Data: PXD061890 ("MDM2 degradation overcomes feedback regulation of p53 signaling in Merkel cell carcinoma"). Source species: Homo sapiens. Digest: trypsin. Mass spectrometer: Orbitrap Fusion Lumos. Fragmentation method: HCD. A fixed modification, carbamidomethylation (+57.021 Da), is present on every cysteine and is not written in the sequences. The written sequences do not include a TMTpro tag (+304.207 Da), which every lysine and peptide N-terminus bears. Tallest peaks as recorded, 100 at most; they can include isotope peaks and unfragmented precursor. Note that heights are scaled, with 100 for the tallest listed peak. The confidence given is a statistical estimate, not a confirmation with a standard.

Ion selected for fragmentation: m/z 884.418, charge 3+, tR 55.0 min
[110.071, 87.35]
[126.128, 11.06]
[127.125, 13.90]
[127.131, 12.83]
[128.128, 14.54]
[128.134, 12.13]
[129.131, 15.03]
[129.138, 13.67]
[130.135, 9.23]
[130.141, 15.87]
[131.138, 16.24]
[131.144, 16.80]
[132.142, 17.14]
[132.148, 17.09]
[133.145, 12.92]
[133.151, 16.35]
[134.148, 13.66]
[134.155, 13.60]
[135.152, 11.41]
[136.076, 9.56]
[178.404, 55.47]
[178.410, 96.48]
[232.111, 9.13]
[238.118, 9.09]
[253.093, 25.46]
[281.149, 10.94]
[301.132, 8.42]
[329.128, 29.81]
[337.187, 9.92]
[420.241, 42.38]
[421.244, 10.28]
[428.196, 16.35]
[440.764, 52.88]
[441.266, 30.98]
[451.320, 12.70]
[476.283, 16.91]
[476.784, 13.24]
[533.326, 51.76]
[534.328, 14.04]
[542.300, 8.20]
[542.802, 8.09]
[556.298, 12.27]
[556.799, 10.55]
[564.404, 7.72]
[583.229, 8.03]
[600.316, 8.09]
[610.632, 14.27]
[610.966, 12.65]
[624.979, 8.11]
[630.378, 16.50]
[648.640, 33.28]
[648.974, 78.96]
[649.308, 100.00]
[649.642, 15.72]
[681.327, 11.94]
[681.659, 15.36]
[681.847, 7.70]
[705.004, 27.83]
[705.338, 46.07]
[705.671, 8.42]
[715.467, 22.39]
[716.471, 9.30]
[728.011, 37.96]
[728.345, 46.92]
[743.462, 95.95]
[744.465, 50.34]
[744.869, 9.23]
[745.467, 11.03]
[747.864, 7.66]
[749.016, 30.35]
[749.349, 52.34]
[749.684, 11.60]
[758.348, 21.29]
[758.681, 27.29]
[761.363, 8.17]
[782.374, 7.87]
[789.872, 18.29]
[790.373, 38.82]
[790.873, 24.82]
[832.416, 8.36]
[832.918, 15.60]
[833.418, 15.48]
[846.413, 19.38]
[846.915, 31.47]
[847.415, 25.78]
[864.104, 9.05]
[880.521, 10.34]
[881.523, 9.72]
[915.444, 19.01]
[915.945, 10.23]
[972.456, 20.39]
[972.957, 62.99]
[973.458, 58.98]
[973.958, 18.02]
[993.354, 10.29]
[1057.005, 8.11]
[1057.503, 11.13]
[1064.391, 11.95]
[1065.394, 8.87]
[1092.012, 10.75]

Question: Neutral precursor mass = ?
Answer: Applying (m/z − 1.00728) × 3 yields 2650.232 Da.

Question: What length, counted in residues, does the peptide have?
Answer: Residues: 20.

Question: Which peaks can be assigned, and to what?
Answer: y2 +VY = 281.149; b1 +D = 420.241; b2 +L = 533.326; b3 +P = 630.378; b4 +I = 743.462; b5 +H = 880.521; b5^2 = 440.764; b6^2 +A = 476.283; b7^2 +C = 556.298; b10^2 +SYC = 761.363; b11^2 +G = 789.872; b12^2 +I = 846.413; b14^2 +HD = 972.456; a4 = 715.467; int. PAC = 329.128; int. PACV = 428.196; immonium H = 110.071; immonium Y = 136.076; reporter = 126.128; reporter = 127.125; reporter = 127.131; reporter = 128.128; reporter = 128.134; reporter = 129.131; reporter = 129.138; reporter = 130.135; reporter = 130.141; reporter = 131.138; reporter = 131.144; reporter = 132.142; reporter = 132.148; reporter = 133.145; reporter = 133.151; reporter = 134.148; reporter = 134.155; reporter = 135.152; b1+i = 421.244; b5^2+i = 441.266; b6^2+i = 476.784; b2+i = 534.328; b7^2+i = 556.799; a4+i = 716.471; b4+i = 744.465; b4+2i = 745.467; b12^2+i = 846.915; b12^2+2i = 847.415; b5+i = 881.523

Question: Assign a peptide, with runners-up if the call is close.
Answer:
1) DLPIHACSYCGIHDPACVVY, 99%

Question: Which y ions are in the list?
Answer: y2.

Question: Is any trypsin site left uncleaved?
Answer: None present.

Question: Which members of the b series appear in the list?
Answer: b1, b2, b3, b4, b5, b6, b7, b10, b11, b12 and b14.